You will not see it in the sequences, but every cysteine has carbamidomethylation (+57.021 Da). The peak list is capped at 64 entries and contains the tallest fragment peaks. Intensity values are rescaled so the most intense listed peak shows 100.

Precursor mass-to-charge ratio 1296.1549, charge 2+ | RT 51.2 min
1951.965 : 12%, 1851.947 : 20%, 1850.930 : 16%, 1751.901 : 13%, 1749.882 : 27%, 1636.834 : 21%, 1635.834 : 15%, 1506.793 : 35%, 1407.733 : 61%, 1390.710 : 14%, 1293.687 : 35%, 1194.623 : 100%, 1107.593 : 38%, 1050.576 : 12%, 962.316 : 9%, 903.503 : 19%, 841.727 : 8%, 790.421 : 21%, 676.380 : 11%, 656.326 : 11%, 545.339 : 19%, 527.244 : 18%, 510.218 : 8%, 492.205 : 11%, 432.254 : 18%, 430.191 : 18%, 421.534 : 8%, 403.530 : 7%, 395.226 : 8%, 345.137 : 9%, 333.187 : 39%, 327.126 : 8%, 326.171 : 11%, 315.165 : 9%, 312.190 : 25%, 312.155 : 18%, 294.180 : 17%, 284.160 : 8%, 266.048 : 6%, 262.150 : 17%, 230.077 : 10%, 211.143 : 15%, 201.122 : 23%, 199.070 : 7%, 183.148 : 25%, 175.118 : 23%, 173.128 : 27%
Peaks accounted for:
- y_1 +R, 175.118
- y_2 +S, 262.150
- y_3 +A, 333.187
- y_4 +V, 432.254
- y_5 +L, 545.339
- y_6 +M, 676.380
- y_7 +N, 790.421
- y_8 +L, 903.503
- y_9 +F, 1050.576
- y_10 +G, 1107.593
- y_11 +S, 1194.623
- y_12 +V, 1293.687
- y_13 +N, 1407.733
- y_14 +V, 1506.793
- y_15 +E, 1635.834
- y_16 +N, 1749.882
- y_17 +T, 1850.930
- y_18 +T, 1951.965
- b_2 +SI, 201.122
- b_3 +N, 315.165
- b_4 +D, 430.191
- b_5 +P, 527.244
- y_13-NH3, 1390.710
- b_5-NH3, 510.218
- a_2, 173.128
- int PI-CO, 183.148
- int PI, 211.143
- int ND, 230.077
- int PIT-H2O, 294.180
- int PIT, 312.190
- int DPI, 326.171
- int NDP, 327.126
- int TNE, 345.137
- int PITTNE, 656.326
- y_15 isotope, 1636.834
- y_17 isotope, 1851.947
Peptide: SINDPITTNEVNVSGFLNMLVASR, very strong
PTMs: none
Theoretical neutral mass: 2590.3061 Da
Bond coverage: 22 of 23
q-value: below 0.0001
From protein: NAD-dependent epimerase/dehydratase (Fjoh_0359, A5FN21)
Location: 91-114
Species: Flavobacterium johnsoniae
Observed mass: 2590.295 Da

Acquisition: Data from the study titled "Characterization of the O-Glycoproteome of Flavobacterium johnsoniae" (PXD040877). Sample source (organism): Flavobacterium johnsoniae UW101. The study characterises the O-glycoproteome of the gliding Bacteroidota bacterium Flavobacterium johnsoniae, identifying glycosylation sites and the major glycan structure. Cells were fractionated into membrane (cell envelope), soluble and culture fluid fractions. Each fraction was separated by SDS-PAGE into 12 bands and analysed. Sample details: strain: UW101; material: soluble fraction; extract: SDS-PAGE gel bands, trypsin digest. Cleavage enzyme: trypsin. Acquired on Orbitrap Fusion Lumos.